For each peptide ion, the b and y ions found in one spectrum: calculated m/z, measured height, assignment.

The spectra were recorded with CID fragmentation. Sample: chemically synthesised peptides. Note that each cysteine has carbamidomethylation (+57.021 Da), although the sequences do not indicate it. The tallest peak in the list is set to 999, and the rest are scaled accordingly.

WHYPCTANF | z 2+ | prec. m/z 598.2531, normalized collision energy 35
280.1292	236	y2
324.1455	73	b2
351.1663	38	y3
423.1736	24	b6^2
452.2140	194	y4
458.6922	53	b7^2
487.2088	146	b3
505.2134	23	y8^2
515.7136	999	b8^2
584.2616	49	b4
709.2974	136	y6
744.2922	83	b5
845.3399	88	b6
872.3607	50	y7
916.3770	380	b7
1009.4196	18	y8
1030.4199	215	b8

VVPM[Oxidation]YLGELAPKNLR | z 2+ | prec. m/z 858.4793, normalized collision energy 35
288.2030	2	y2
296.1969	1	b3
402.2459	6	y3
406.2610	1	y7^2
443.2323	1	b4
499.2931	2	y9^2
530.3409	3	y4
555.8351	1	y10^2
606.2956	4	b5
627.3937	123	y5
637.3668	10	y11^2
698.4308	60	y6
710.8845	4	y12^2
719.3796	15	b6
759.4109	999	y13^2
771.4235	1	b14^2
776.4011	7	b7
808.9451	14	y14^2
811.5148	36	y7
905.4437	8	b8
940.5574	15	y8
997.5789	78	y9
1018.5278	18	b9
1089.5649	37	b10
1110.6630	25	y10
1186.6177	5	b11
1273.7263	22	y11
1314.7126	1	b12
1420.7617	4	y12
1428.7555	2	b13
1517.8145	17	y13
1541.8396	3	b14

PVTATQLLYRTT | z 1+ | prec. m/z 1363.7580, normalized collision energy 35
377.2143	2	y3
470.2609	38	b5
540.2776	50	y4
598.3195	137	b6
653.3617	58	y5
711.4036	272	b7
766.4457	91	y6
824.4876	230	b8
894.5043	69	y7
987.5510	176	b9
995.5520	94	y8
1066.5891	143	y9
1143.6521	999	b10
1167.6368	73	y10
1244.6997	805	b11
1266.7052	68	y11

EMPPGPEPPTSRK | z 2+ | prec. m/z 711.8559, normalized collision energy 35
261.0904	4	b2
303.2139	3	y2
343.2032	1	y6^2
358.1431	2	b3
390.2459	4	y3
455.1959	2	b4
456.2509	3	y8^2
484.7616	6	y9^2
491.2936	2	y4
512.2173	7	b5
533.2880	12	y10^2
581.8144	999	y11^2
588.3464	10	y5
609.2701	2	b6
647.3347	65	y12^2
685.3992	132	y6
738.3127	15	b7
814.4418	2	y7
835.3655	1	b8
911.4945	23	y8
968.5160	12	y9
1033.4659	1	b10
1065.5687	35	y10
1120.4979	1	b11
1162.6215	11	y11
1276.5990	3	b12
1293.6620	4	y12

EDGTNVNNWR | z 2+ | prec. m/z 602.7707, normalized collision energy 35
175.1190	61	y1
245.0768	43	b2
302.0983	28	b3
361.1983	405	y2
403.1460	37	b4
452.2252	35	y7^2
475.2412	358	y3
480.7359	67	y8^2
517.1889	107	b5
538.2494	161	y9^2
589.2841	999	y4
616.2573	66	b6
688.3525	324	y5
730.3002	95	b7
802.3954	252	y6
844.3431	41	b8
903.4431	37	y7
960.4646	137	y8
1030.4225	67	b9
1075.4916	21	y9

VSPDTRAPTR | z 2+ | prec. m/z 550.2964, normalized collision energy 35
175.1190	37	y1
187.1077	8	b2
276.1666	4	y2
284.1605	1	b3
300.6824	12	y5^2
351.2063	999	y6^2
364.1903	1	b7^2
373.2194	40	y3
408.7198	12	y7^2
444.2565	82	y4
457.2462	178	y8^2
500.7621	53	y9^2
600.3576	6	y5
656.3362	24	b6
701.4053	17	y6
727.3734	17	b7
816.4323	5	y7
824.4261	2	b8
913.4850	12	y8
925.4738	44	b9
1000.5170	1	y9

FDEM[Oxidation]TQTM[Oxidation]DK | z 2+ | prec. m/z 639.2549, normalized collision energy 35
262.1397	171	y2
263.1026	316	b2
319.6443	2	y5^2
370.1682	13	y6^2
392.1452	250	b3
409.1751	301	y3
443.6859	32	y7^2
510.2228	999	y4
539.1806	368	b4
638.2814	4	y5
640.2283	7	b5
739.3291	894	y6
768.2869	277	b6
869.3345	123	b7
886.3645	479	y7
1015.4071	355	y8
1016.3699	223	b8
1130.4340	118	y9
1131.3969	163	b9

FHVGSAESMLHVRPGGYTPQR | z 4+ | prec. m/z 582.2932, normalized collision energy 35
175.1190	2	y1
192.6051	1	b3^2
251.1426	3	y4^2
285.1346	196	b2
300.1505	1	b6^2
303.1775	1	y2
332.6743	3	y5^2
344.5175	5	y9^3
377.5403	3	y10^3
384.2030	110	b3
399.5221	5	b11^3
400.2303	10	y3
408.1878	8	b8^2
423.2267	73	y11^3
438.2221	4	y8^2
441.2245	6	b4
460.9214	25	y12^3
473.7080	7	b9^2
484.5786	5	b13^3
501.2780	7	y4
504.6015	11	y13^3
516.2727	62	y9^2
528.2565	6	b5
530.2501	5	b10^2
533.6122	122	y14^3
535.9366	10	b15^3
565.8069	88	y10^2
576.6264	3	y15^3
598.7795	6	b11^2
599.2936	14	b6
600.3054	36	y16^3
609.2983	4	b17^3
629.3161	79	y17^3
634.3364	129	y11^2
648.3137	590	b12^2
648.3232	590	y18^3
664.3413	3	y5
675.3317	76	b19^3
681.3461	999	y19^3
690.8784	100	y12^2
718.0179	19	b20^3
721.3628	3	y6
726.3643	11	b13^2
727.0323	25	y20^3
728.3362	35	b7
756.3986	43	y13^2
799.9146	78	y14^2
803.4014	1	b15^2
815.3682	14	b8
831.9121	1	b16^2
864.4359	49	y15^2
875.4370	20	y8
899.9545	20	y16^2
913.4438	8	b17^2
943.4705	6	y17^2
946.4088	18	b9
963.9676	2	b18^2
971.9813	12	y18^2
1012.4940	3	b19^2
1031.5381	2	y9
1059.4928	13	b10
1196.5518	1	b11

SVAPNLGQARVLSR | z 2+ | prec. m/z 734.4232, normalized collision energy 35
258.1448	37	b3
262.1510	97	y2
355.1976	10	b4
375.2350	81	y3
415.2538	17	y7^2
443.7645	63	y8^2
469.2405	30	b5
474.3035	211	y4
500.3065	127	y9^2
547.3093	49	b11^2
557.3280	39	y10^2
582.3246	54	b6
603.8513	290	b12^2
605.8544	999	y11^2
630.4045	49	y5
639.3461	13	b7
641.3729	523	y12^2
647.3673	36	b13^2
701.4417	227	y6
767.4046	25	b8
829.5002	19	y7
838.4418	16	b9
886.5217	153	y8
994.5428	115	b10
999.6058	39	y9
1093.6113	132	b11
1113.6487	16	y10
1206.6953	180	b12
1210.7015	76	y11
1281.7386	15	y12
1293.7274	304	b13

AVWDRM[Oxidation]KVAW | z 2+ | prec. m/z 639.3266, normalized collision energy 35
205.0972	171	y1
276.1343	280	y2
357.1921	31	b3
375.2027	44	y3
388.1814	4	b6^2
403.7207	87	y6^2
452.2289	640	b7^2
461.2342	322	y7^2
472.2191	120	b4
501.7631	999	b8^2
503.2976	70	y4
537.2817	942	b9^2
554.2739	606	y8^2
603.8080	77	y9^2
628.3202	82	b5
650.3331	15	y5
775.3556	74	b6
806.4341	241	y6
903.4506	673	b7
921.4611	122	y7
1002.5189	313	b8
1073.5560	72	b9
1107.5404	110	y8
1206.6088	1	y9

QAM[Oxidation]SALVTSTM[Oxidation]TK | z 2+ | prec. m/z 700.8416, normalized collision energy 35
200.1030	7	b2
248.1605	34	y2
347.1384	91	b3
392.1995	11	y7^2
395.1959	85	y3
434.1704	20	b4
484.2601	32	y9^2
496.2436	338	y4
505.2075	90	b5
583.2756	425	y5
601.2938	755	y11^2
618.2916	159	b6
636.8123	207	y12^2
684.3232	999	y6
717.3600	135	b7
783.3917	759	y7
818.4077	82	b8
896.4758	630	y8
905.4397	70	b9
967.5129	118	y9
1006.4874	33	b10
1054.5449	149	y10
1153.5228	15	b11
1201.5803	97	y11
1254.5704	122	b12
1272.6174	36	y12

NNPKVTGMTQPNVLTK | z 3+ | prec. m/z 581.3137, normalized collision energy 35
181.1259	8	y3^2
229.0931	109	b2
248.1605	38	y2
277.1583	15	b5^2
326.1459	20	b3
336.2080	136	y6^2
356.1928	25	b7^2
361.2445	77	y3
400.2372	56	y7^2
421.7131	65	b8^2
450.7611	170	y8^2
454.2408	47	b4
460.3130	57	y4
472.2369	241	b9^2
516.2813	102	y9^2
536.2662	846	b10^2
553.3093	203	b5
574.3559	140	y5
595.3159	21	y11^2
641.8141	34	b12^2
654.3569	48	b6
671.4086	999	y6
691.3483	73	b13^2
711.3784	38	b7
747.8903	123	b14^2
757.4240	433	y14^2
798.4141	120	b15^2
799.4672	203	y7
842.4189	119	b8
900.5149	54	y8
943.4666	33	b9
1031.5554	14	y9
1071.5251	60	b10
1088.5769	5	y10
1288.6930	2	y12

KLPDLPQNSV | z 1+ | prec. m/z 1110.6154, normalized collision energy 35
319.1612	3	y3
339.2391	7	b3
447.2198	14	y4
454.2660	26	b4
544.2725	833	y5
567.3501	207	b5
657.3566	549	y6
664.4028	24	b6
772.3835	4	y7
792.4614	59	b7
869.4363	999	y8
906.5043	130	b8
982.5204	251	y9
993.5364	170	b9